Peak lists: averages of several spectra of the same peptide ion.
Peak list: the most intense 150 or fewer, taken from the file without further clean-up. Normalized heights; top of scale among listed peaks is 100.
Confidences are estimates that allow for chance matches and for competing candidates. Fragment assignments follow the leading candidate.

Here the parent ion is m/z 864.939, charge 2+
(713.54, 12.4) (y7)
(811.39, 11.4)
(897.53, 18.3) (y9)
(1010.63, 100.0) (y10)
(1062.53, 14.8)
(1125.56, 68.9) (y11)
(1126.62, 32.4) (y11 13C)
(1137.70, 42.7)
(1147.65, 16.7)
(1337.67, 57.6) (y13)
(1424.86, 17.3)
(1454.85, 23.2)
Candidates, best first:
  [iTRAQ8plex]-SPN[Deamidated]DLPSPAPGDTR [fairly confident]
Modifications: an iTRAQ 8-plex tag on the N-terminus and deamidation on N3; Share of listed intensity explained: 70%; Cleavages seen: 5 of 13; Order not shown by the fragments: P2-N3, P6-S7, P8-R14

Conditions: The sample derives from Arabidopsis thaliana. How were the ions fragmented? By CID. Expect fragment mass errors of up to 0.5 m/z.